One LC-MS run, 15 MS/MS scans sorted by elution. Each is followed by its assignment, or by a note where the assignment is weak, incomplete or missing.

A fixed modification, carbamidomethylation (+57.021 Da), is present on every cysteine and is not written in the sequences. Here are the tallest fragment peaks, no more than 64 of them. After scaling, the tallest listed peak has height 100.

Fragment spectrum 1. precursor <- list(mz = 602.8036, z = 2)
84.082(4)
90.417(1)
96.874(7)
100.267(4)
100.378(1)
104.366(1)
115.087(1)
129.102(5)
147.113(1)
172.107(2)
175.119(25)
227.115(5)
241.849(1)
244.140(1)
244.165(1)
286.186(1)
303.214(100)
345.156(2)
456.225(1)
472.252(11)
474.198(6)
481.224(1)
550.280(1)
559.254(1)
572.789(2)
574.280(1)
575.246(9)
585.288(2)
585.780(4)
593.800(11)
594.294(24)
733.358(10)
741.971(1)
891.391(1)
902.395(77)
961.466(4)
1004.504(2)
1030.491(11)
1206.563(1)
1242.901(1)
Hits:
1) SRLDSNNDKR, 80%
2) none of these, 20%
Interpreted peaks:
175.119  y(1)+
303.214  y(2)+
733.358  y(6)+
961.466  y(8)+
244.140  b(2)+
472.252  b(4)+
902.395  b(8)+
1030.491  b(9)+
286.186  y(2)-NH3+
550.280  y(9)-H2O++
227.115  b(2)-NH3+
593.800  precursor-H2O++
594.294  precursor-NH3++
84.082  K-NH3 immonium

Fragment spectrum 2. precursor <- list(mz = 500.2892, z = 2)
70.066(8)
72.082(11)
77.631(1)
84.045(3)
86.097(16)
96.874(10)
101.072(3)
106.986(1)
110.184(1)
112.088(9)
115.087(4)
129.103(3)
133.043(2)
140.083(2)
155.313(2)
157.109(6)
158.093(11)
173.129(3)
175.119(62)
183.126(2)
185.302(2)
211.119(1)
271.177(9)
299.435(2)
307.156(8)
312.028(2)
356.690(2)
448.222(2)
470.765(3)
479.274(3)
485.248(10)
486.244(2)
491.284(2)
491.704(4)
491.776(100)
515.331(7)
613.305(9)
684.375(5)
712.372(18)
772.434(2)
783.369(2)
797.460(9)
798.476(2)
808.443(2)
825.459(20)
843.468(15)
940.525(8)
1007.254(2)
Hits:
1) RAQEQVLR, 99%
Elemental formula: C41H74N16O13
Calculated monoisotopic mass: 998.5621 Da
Explained intensity: 82%
Interpreted peaks:
175.119  y(1)+
515.331  y(4)+
772.434  y(6)+
843.468  y(7)+
485.248  b(4)+
613.305  b(5)+
307.156  b(5)++
712.372  b(6)+
356.690  b(6)++
825.459  b(7)+
157.109  y(1)-H2O+
158.093  y(1)-NH3+
271.177  y(2)-NH3+
211.119  b(2)-NH3+
684.375  a(6)+
797.460  a(7)+
491.284  precursor-H2O++
491.776  precursor-NH3++
72.082  V immonium
84.045  E-H2O immonium
86.097  L/I immonium
101.072  Q immonium
112.088  R-NH3 immonium

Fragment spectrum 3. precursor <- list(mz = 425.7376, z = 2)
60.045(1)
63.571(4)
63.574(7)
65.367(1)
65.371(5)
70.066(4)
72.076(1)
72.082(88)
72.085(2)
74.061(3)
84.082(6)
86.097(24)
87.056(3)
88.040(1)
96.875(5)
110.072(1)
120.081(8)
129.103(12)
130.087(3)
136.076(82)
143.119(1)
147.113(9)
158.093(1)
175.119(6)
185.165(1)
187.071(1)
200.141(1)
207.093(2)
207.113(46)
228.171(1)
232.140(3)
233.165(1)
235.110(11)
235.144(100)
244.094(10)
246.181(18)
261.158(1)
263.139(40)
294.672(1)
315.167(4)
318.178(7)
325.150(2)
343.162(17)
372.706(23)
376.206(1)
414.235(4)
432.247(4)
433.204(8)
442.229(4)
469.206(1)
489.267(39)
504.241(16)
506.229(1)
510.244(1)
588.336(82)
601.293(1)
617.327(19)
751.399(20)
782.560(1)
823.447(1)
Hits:
1) VYVGGEVK, 98%
Elemental formula: C39H63N9O12
Calculated monoisotopic mass: 849.4596 Da
Explained intensity: 69%
Interpreted peaks:
147.113  y(1)+
246.181  y(2)+
432.247  y(4)+
489.267  y(5)+
588.336  y(6)+
294.672  y(6)++
751.399  y(7)+
376.206  y(7)++
263.139  b(2)+
129.103  y(1)-H2O+
130.087  y(1)-NH3+
228.171  y(2)-H2O+
414.235  y(4)-H2O+
235.144  a(2)+
187.071  int(GE)
244.094  int(GGE)
343.162  int(VGGE)
72.082  V immonium
84.082  K-NH3 immonium
136.076  Y immonium
Apparently also in the isolation window: SFIADGNK (2+), giving b(2)+ 235.110, y(2)+ 261.158, y(3)+ 318.178, y(4)+ 433.204, y(5)+ 504.241, y(6)+ 617.327

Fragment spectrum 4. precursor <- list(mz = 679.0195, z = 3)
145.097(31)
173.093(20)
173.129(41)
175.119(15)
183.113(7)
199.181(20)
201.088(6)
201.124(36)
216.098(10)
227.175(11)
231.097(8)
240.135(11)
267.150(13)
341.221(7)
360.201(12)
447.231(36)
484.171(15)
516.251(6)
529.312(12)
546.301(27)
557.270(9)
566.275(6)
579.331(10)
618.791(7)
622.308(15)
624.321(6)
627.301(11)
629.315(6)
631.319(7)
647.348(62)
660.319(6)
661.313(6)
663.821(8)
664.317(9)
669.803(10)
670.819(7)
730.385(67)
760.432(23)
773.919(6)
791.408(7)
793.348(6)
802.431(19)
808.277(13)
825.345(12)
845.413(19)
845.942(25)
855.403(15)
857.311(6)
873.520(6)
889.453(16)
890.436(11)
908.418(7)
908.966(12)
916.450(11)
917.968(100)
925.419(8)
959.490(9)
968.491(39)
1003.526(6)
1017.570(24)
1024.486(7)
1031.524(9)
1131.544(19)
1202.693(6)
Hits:
1) VTGSSGNTEKGSLITVSGGARG, 90%
Elemental formula: C82H143N27O33
Calculated monoisotopic mass: 2034.0342 Da
Explained intensity: 35%
Interpreted peaks:
360.201  y(4)+
1017.570  y(11)+
1202.693  y(13)+
773.919  y(16)++
802.431  y(17)++
845.942  y(18)++
889.453  y(19)++
917.968  y(20)++
968.491  y(21)++
201.124  b(2)+
908.966  y(20)-H2O++
959.490  y(21)-H2O++
183.113  b(2)-H2O+
240.135  b(3)-H2O+
173.129  a(2)+

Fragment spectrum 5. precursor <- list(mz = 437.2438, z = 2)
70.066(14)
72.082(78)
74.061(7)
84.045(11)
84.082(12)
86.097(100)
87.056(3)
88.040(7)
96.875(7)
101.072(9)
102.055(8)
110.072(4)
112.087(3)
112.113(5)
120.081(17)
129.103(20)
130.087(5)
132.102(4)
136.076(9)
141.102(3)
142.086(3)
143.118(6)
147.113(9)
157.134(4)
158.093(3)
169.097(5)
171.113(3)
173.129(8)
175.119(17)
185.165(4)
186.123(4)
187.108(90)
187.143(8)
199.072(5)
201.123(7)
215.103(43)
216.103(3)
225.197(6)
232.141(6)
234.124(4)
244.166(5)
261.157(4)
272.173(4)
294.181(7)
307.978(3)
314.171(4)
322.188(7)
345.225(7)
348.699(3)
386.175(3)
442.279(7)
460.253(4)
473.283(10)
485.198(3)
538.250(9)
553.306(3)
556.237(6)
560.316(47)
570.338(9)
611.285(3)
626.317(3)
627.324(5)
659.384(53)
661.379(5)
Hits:
1) DVVSQLGR, 99%
Elemental formula: C36H64N12O13
Calculated monoisotopic mass: 872.4716 Da
Explained intensity: 64%
Interpreted peaks:
175.119  y(1)+
232.141  y(2)+
345.225  y(3)+
473.283  y(4)+
560.316  y(5)+
659.384  y(6)+
215.103  b(2)+
314.171  b(3)+
158.093  y(1)-NH3+
88.040  a(1)+
187.108  a(2)+
143.118  int(LG-CO)
171.113  int(LG)
72.082  V immonium
84.045  Q-NH3 immonium
86.097  L/I immonium
101.072  Q immonium
112.087  R-NH3 immonium

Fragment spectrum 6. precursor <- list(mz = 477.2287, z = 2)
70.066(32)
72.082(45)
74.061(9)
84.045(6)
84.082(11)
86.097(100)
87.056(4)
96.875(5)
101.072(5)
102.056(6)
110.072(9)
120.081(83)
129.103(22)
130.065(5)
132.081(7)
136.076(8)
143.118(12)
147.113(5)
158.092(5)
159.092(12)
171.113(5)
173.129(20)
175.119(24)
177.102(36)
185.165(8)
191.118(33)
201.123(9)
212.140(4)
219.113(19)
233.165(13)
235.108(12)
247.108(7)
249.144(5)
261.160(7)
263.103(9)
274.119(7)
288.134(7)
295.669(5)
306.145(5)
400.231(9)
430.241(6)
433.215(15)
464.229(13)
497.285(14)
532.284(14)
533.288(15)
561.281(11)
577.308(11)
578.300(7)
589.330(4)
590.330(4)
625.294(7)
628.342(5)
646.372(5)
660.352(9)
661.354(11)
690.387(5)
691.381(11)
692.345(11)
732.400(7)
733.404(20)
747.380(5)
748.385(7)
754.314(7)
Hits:
1) GGFDLAM[Oxidation]AR, 99%
Elemental formula: C40H64N12O13S
Calculated monoisotopic mass: 952.4437 Da
Explained intensity: 31%
Interpreted peaks:
175.119  y(1)+
464.229  y(4)+
577.308  y(5)+
692.345  y(6)+
158.092  y(1)-NH3+
400.231  y(4)-CH4SO+
628.342  y(6)-CH4SO+
87.056  a(2)+
86.097  L/I immonium
120.081  F immonium
Apparently also in the isolation window: AFSLVGNSR (2+), giving b(2)+ 219.113, b(3)+ 306.145, y(4)+ 433.215, y(5)+ 532.284, y(7)+ 732.400

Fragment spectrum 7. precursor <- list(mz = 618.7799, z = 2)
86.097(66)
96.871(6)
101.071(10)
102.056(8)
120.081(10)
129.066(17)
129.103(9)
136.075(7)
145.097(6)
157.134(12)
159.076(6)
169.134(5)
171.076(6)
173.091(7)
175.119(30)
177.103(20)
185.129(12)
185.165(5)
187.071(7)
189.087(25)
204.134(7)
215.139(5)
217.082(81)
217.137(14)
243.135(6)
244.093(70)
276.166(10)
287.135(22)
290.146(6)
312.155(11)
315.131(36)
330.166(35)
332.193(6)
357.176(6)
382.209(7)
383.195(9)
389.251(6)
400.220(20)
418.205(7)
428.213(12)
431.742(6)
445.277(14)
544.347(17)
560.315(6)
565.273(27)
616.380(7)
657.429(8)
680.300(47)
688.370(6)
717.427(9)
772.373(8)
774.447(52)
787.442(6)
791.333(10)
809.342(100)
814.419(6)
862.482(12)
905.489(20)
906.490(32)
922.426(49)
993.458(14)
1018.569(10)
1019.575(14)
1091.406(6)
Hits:
1) AGDALEDFQDR, 99%
Elemental formula: C51H77N15O21
Calculated monoisotopic mass: 1235.5418 Da
Explained intensity: 54%
Interpreted peaks:
175.119  y(1)+
290.146  y(2)+
418.205  y(3)+
565.273  y(4)+
680.300  y(5)+
809.342  y(6)+
922.426  y(7)+
993.458  y(8)+
129.066  b(2)+
244.093  b(3)+
315.131  b(4)+
428.213  b(5)+
791.333  y(6)-H2O+
101.071  a(2)+
287.135  a(4)+
400.220  a(5)+
157.134  int(AL-CO)
159.076  int(DA-CO)
185.129  int(AL)
187.071  int(DA)
215.139  int(LE-CO)
243.135  int(LE)
357.176  int(GDAL)
86.097  L/I immonium
102.056  E immonium
120.081  F immonium
Apparently also in the isolation window: SELMGTQVITR (2+), giving b(2)+ 217.082, y(2)+ 276.166, b(3)+ 330.166, y(3)+ 389.251, y(5)+ 616.380, y(6)+ 717.427, y(7)+ 774.447, y(8)+ 905.489, y(9)+ 1018.569

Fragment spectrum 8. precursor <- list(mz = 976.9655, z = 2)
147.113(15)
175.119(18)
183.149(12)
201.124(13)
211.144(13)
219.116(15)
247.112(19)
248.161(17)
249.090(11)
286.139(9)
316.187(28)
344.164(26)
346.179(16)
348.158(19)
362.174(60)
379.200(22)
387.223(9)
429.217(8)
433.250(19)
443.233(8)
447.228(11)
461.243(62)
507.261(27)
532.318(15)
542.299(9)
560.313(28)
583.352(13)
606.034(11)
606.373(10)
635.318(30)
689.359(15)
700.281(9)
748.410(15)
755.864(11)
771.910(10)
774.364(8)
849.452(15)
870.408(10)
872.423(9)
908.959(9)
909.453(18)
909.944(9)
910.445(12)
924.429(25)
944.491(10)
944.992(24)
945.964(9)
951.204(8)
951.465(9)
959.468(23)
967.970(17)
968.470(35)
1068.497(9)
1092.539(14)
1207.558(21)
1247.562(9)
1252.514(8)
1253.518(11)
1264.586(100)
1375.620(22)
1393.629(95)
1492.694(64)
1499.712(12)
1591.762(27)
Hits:
1) LTM[Oxidation]VVEGDDQTLQQMTK, 90%
Elemental formula: C80H137N21O31S2
Calculated monoisotopic mass: 1951.9231 Da
Explained intensity: 69%
Interpreted peaks:
147.113  y(1)+
248.161  y(2)+
379.200  y(3)+
507.261  y(4)+
635.318  y(5)+
748.410  y(6)+
849.452  y(7)+
1092.539  y(9)+
1207.558  y(10)+
1264.586  y(11)+
1393.629  y(12)+
1492.694  y(13)+
1591.762  y(14)+
362.174  b(3)+
461.243  b(4)+
560.313  b(5)+
689.359  b(6)+
1247.562  y(11)-NH3+
1375.620  y(12)-H2O+
344.164  b(3)-H2O+
443.233  b(4)-H2O+
542.299  b(5)-H2O+
433.250  a(4)+
532.318  a(5)+
967.970  precursor-H2O++
968.470  precursor-NH3++
219.116  int(M[Oxidation]V-CO)
247.112  int(M[Oxidation]V)
249.090  int(TM[Oxidation])
286.139  int(VEG)
346.179  int(M[Oxidation]VV)
348.158  int(TM[Oxidation]V)
447.228  int(TM[Oxidation]VV)

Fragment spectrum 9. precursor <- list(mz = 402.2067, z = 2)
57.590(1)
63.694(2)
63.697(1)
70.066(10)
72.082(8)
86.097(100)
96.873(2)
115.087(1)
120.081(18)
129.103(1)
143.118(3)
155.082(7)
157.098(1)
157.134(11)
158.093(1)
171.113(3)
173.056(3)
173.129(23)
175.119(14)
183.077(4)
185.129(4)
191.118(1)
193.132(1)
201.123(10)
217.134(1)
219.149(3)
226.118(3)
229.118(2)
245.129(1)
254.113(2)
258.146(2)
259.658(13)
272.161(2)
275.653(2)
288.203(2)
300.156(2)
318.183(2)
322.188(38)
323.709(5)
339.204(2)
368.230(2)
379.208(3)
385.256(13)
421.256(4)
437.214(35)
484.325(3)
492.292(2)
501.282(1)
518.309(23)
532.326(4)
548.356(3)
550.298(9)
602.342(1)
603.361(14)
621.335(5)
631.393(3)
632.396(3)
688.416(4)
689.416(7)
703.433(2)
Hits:
1) [Gln->pyro-Glu]-QAALDFR, 99%
Elemental formula: C36H54N10O11
Calculated monoisotopic mass: 802.3974 Da
Explained intensity: 59%
Interpreted peaks:
175.119  y(1)+
322.188  y(2)+
437.214  y(3)+
550.298  y(4)+
275.653  y(4)++
621.335  y(5)+
183.077  b(2)+
254.113  b(3)+
158.093  y(1)-NH3+
155.082  a(2)+
226.118  a(3)+
157.134  int(AL-CO)
185.129  int(AL)
201.123  int(LD-CO)
229.118  int(LD)
300.156  int(ALD)
86.097  L/I immonium
120.081  F immonium
Apparently also in the isolation window: LGFVPLR (2+), giving b(2)+ 171.113, y(2)+ 288.203, b(3)+ 318.183, y(3)+ 385.256, y(4)+ 484.325, y(5)+ 631.393, y(6)+ 688.416

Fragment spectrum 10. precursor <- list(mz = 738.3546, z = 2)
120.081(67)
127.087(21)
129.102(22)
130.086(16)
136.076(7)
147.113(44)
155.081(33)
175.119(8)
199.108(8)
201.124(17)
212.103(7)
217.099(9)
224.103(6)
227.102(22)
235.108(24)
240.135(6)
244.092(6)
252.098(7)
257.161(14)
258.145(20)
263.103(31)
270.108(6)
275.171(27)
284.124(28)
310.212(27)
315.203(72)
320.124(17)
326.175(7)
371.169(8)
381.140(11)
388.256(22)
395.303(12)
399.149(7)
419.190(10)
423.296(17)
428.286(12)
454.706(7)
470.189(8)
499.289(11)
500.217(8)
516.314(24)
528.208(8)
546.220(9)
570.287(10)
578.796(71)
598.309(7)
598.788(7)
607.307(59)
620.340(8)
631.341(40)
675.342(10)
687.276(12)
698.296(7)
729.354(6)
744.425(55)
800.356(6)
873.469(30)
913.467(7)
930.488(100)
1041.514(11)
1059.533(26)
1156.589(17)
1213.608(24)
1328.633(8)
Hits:
1) FDGPEGELDQLQK, 99%
Elemental formula: C64H98N16O24
Calculated monoisotopic mass: 1474.6940 Da
Explained intensity: 75%
Interpreted peaks:
147.113  y(1)+
275.171  y(2)+
388.256  y(3)+
516.314  y(4)+
631.341  y(5)+
744.425  y(6)+
873.469  y(7)+
930.488  y(8)+
1059.533  y(9)+
1156.589  y(10)+
578.796  y(10)++
1213.608  y(11)+
607.307  y(11)++
1328.633  y(12)+
263.103  b(2)+
320.124  b(3)+
546.220  b(5)+
129.102  y(1)-H2O+
130.086  y(1)-NH3+
257.161  y(2)-H2O+
258.145  y(2)-NH3+
499.289  y(4)-NH3+
913.467  y(8)-NH3+
1041.514  y(9)-H2O+
570.287  y(10)-NH3++
598.788  y(11)-NH3++
528.208  b(5)-H2O+
235.108  a(2)+
729.354  precursor-H2O++
127.087  int(GP-CO)
155.081  int(GP)
199.108  int(PE-CO)
227.102  int(PE)
244.092  int(DQ)
270.108  int(DGP)
284.124  int(GPE)
399.149  int(DGPE)
120.081  F immonium

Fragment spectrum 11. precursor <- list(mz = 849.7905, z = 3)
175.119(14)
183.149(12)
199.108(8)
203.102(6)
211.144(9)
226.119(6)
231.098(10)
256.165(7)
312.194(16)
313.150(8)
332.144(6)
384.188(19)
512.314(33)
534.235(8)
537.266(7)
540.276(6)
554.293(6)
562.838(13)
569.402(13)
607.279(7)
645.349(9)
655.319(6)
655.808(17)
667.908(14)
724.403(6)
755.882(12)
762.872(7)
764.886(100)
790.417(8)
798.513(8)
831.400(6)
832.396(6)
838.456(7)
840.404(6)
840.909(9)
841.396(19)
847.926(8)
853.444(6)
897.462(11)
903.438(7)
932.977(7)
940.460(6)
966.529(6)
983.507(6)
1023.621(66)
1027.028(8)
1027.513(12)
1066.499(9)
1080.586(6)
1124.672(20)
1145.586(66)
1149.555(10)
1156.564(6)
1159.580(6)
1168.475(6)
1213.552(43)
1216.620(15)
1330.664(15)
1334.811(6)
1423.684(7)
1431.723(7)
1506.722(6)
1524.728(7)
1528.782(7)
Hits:
1) TGLVM[Oxidation]HGLDSGEPITPQTQPVLLK, 90%
Elemental formula: C112H187N29O36S
Calculated monoisotopic mass: 2546.3414 Da
Explained intensity: 38%
Interpreted peaks:
569.402  y(5)+
798.513  y(7)+
1023.621  y(9)+
512.314  y(9)++
1124.672  y(10)+
562.838  y(10)++
1334.811  y(12)+
667.908  y(12)++
655.319  b(6)+
940.460  b(9)+
1213.552  b(12)+
607.279  b(12)++
655.808  b(13)++
1423.684  b(14)+
1524.728  b(15)+
762.872  b(15)++
853.444  y(16)-NH3++
1066.499  b(11)-H2O+
1149.555  b(12)-CH4SO+
1506.722  b(15)-H2O+
312.194  int(PIT)

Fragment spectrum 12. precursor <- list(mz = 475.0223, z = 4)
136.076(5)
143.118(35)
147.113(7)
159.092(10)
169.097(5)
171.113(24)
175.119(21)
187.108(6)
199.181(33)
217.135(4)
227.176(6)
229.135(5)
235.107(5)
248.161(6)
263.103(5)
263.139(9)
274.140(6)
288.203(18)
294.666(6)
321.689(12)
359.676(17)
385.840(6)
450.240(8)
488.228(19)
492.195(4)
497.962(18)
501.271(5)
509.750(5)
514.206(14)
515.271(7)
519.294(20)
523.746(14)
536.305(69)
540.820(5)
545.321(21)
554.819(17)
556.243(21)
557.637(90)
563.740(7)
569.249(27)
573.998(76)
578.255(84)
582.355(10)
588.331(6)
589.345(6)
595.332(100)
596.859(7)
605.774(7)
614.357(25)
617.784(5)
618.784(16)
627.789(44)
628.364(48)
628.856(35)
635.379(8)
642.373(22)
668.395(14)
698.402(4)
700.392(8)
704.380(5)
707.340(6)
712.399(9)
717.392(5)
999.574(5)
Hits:
1) LIDRPM[Oxidation]RPLFPAWLR, 99%
Elemental formula: C89H141N25O19S
Calculated monoisotopic mass: 1896.0556 Da
Explained intensity: 34%
Interpreted peaks:
175.119  y(1)+
288.203  y(2)+
545.321  y(4)+
642.373  y(5)+
321.689  y(5)++
999.574  y(8)+
700.392  y(11)++
519.294  y(12)+++
557.637  y(13)+++
595.332  y(14)+++
227.176  b(2)+
554.819  b(9)++
712.399  b(12)++
229.135  y(3)-NH3++
199.181  a(2)+
159.092  W immonium

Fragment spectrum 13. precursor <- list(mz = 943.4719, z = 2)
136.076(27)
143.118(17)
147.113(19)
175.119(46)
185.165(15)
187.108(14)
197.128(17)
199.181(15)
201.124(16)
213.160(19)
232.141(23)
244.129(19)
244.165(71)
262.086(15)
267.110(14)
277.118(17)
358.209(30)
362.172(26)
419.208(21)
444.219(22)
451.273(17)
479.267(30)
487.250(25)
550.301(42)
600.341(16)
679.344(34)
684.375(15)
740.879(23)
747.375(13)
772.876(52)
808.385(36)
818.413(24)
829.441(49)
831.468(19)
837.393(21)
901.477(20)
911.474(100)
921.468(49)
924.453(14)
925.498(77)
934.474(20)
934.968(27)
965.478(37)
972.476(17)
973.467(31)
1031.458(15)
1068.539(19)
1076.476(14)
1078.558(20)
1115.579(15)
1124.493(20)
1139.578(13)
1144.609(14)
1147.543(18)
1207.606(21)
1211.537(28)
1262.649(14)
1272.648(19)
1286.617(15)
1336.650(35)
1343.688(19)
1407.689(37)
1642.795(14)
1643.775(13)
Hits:
1) VLEHAEEIFAM[Oxidation]IENPK, 99%
Elemental formula: C84H132N20O27S
Calculated monoisotopic mass: 1884.9292 Da
Explained intensity: 58%
Interpreted peaks:
147.113  y(1)+
244.165  y(2)+
358.209  y(3)+
487.250  y(4)+
600.341  y(5)+
747.375  y(6)+
818.413  y(7)+
965.478  y(8)+
1078.558  y(9)+
1207.606  y(10)+
1336.650  y(11)+
1407.689  y(12)+
772.876  y(13)++
837.393  y(14)++
213.160  b(2)+
479.267  b(4)+
550.301  b(5)+
679.344  b(6)+
808.385  b(7)+
921.468  b(8)+
1068.539  b(9)+
1139.578  b(10)+
1286.617  b(11)+
1642.795  b(14)+
901.477  y(8)-CH4SO+
1272.648  y(11)-CH4SO+
1343.688  y(12)-CH4SO+
740.879  y(13)-CH4SO++
185.165  a(2)+
911.474  precursor-CH4SO++
934.474  precursor-H2O++
934.968  precursor-NH3++
267.110  int(EH)

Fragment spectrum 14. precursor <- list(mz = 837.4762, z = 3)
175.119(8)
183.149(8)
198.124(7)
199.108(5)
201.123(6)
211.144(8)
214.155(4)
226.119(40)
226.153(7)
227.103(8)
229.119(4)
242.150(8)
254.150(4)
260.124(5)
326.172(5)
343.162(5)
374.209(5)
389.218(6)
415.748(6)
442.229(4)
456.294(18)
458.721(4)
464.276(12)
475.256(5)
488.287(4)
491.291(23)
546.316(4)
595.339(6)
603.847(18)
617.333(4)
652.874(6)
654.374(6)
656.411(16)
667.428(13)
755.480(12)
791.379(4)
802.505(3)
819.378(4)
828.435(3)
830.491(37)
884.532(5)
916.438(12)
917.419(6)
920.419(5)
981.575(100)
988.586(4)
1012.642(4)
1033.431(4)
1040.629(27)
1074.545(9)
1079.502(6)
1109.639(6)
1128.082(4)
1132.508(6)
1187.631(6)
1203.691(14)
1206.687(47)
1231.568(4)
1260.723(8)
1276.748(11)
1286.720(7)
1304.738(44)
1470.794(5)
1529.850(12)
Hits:
1) RVGQILYPIYTPQPEVSIPALR, 99%
Elemental formula: C117H188N30O31
Calculated monoisotopic mass: 2509.4057 Da
Explained intensity: 80%
Interpreted peaks:
175.119  y(1)+
456.294  y(4)+
656.411  y(6)+
755.480  y(7)+
981.575  y(9)+
491.291  y(9)++
1109.639  y(10)+
1206.687  y(11)+
603.847  y(11)++
654.374  y(12)++
1470.794  y(13)+
667.428  b(6)+
830.491  b(7)+
415.748  b(7)++
464.276  b(8)++
1040.629  b(9)+
1203.691  b(10)+
1304.738  b(11)+
652.874  b(11)++
1529.850  b(13)+
546.316  y(10)-H2O++
595.339  y(11)-NH3++
1286.720  b(11)-H2O+
1276.748  a(11)+
183.149  int(PI-CO)
198.124  int(PQ-CO)
199.108  int(TP)
201.123  int(SI)
211.144  int(PI)
214.155  int(QI-CO)
226.119  int(PQ)
227.103  int(PE)
229.119  int(EV)
242.150  int(QI)
326.172  int(PEV)
374.209  int(LYP)
475.256  int(PIYT)

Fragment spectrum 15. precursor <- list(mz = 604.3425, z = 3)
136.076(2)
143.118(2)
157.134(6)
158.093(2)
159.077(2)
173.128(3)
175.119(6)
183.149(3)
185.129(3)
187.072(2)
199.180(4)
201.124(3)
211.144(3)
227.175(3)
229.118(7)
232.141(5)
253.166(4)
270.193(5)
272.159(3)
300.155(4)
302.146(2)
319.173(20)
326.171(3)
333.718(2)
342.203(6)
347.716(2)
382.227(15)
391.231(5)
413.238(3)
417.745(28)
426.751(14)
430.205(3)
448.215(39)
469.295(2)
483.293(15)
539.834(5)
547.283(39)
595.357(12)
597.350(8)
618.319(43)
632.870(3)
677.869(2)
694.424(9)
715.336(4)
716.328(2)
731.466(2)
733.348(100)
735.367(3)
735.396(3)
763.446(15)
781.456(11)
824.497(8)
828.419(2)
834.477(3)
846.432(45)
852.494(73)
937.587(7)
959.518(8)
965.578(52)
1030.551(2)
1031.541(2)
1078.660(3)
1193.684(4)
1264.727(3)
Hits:
1) LRPLDVSALLDAVESGR, 99%
Elemental formula: C78H135N23O26
Calculated monoisotopic mass: 1809.9949 Da
Explained intensity: 97%
Interpreted peaks:
175.119  y(1)+
232.141  y(2)+
319.173  y(3)+
448.215  y(4)+
547.283  y(5)+
618.319  y(6)+
733.348  y(7)+
846.432  y(8)+
959.518  y(9)+
1030.551  y(10)+
270.193  b(2)+
595.357  b(5)+
694.424  b(6)+
347.716  b(6)++
781.456  b(7)+
391.231  b(7)++
852.494  b(8)+
426.751  b(8)++
965.578  b(9)+
483.293  b(9)++
1078.660  b(10)+
539.834  b(10)++
1193.684  b(11)+
597.350  b(11)++
1264.727  b(12)+
632.870  b(12)++
158.093  y(1)-NH3+
302.146  y(3)-NH3+
430.205  y(4)-H2O+
715.336  y(7)-H2O+
828.419  y(8)-H2O+
253.166  b(2)-NH3+
763.446  b(7)-H2O+
382.227  b(7)-H2O++
834.477  b(8)-H2O+
417.745  b(8)-H2O++
824.497  a(8)+
937.587  a(9)+
157.134  int(AL-CO)
159.077  int(SA)
183.149  int(PL-CO)
185.129  int(AL)
187.072  int(DA)
199.180  int(LL-CO)
201.124  int(LD-CO)
211.144  int(PL)
227.175  int(LL)
229.118  int(LD)
272.159  int(SAL)
300.155  int(LDA)
326.171  int(PLD)
342.203  int(LLD)
413.238  int(ALLD)

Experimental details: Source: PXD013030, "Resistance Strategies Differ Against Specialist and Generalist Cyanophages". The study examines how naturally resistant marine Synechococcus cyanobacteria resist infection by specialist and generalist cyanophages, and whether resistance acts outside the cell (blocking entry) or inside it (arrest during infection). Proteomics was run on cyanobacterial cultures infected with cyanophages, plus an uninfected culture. Sample details: organism: Synechococcus; treatment: cyanophage infection. Digest: trypsin. Measured on Q Exactive (HCD).